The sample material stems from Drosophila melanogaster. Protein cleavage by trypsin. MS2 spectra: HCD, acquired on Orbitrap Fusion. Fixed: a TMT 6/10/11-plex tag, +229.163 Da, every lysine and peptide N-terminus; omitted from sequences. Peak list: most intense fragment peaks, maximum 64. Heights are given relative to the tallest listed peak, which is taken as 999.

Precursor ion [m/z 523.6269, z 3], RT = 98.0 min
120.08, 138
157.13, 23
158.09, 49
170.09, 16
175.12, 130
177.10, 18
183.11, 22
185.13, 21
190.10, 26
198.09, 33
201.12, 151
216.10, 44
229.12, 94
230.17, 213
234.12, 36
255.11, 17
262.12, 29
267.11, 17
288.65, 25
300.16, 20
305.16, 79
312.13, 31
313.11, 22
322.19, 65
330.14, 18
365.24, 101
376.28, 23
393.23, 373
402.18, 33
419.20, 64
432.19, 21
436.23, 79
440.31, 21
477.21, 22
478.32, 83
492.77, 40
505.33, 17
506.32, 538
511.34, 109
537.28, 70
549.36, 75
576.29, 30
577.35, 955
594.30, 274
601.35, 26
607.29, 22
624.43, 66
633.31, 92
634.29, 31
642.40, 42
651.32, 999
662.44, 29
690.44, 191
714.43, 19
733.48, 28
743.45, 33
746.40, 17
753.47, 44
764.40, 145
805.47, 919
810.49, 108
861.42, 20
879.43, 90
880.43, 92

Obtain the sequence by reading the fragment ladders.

The precursor ion at m/z 523.6269 carries charge 3+, so its neutral mass is 1567.859 Da.

Take water plus a proton (19.018) as the start and read the y series from the C-terminus:
y1 175.12: +156.10 = R
y2 322.19: +147.07 = F
y3 436.23: +114.04 = N
y4 537.28: +101.05 = T
y5 594.30: +57.02 = G
y6 651.32: +57.02 = G
y7 764.40: +113.08 = L/I
y8 879.43: +115.03 = D
MH+ exceeds the last y ion by 689.44, corresponding to a gap, perhaps C + K(+229.16), after taking off the terminal +229.16

b ladder, starting at 1.007 for a proton, read from the N-terminus:
b1 393.23: +392.22 = Y with the terminal +229.16
b2 506.32: +113.09 = L/I
b3 577.35: +71.03 = A
b4 690.44: +113.09 = L/I
b5 805.47: +115.03 = D

The matching peptide is YLALDLGGTNFR; 1567.856 Da is its calculated mass. The steps do not tell L from I, so the letters chosen there are not shown by the ladders.

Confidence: high, 99%
Peak identities: imm. F 120.08, int LA-CO 157.13, y1-NH3 158.09, y1 175.12, int LA 185.13, int TN-H2O 198.09, int LD-CO 201.12, int TN 216.10, int LD 229.12, whole tag 230.17, int NF-CO 234.12, int NF 262.12, y5-H2O++ 288.65, int ALD 300.16, y2-NH3 305.16, y2 322.19, int GGTN 330.14, a1 365.24, b1 393.23, y3-NH3 419.20, y3 436.23, a2 478.32, b2 506.32, y4 537.28, a3 549.36, y5-H2O 576.29, b3 577.35, y5 594.30, y6-H2O 633.31, y6-NH3 634.29, y6 651.32, a4 662.44, b4 690.44, y7-H2O 746.40, y7 764.40, b5 805.47, y8-H2O 861.42, y8 879.43, y8 isotope 880.43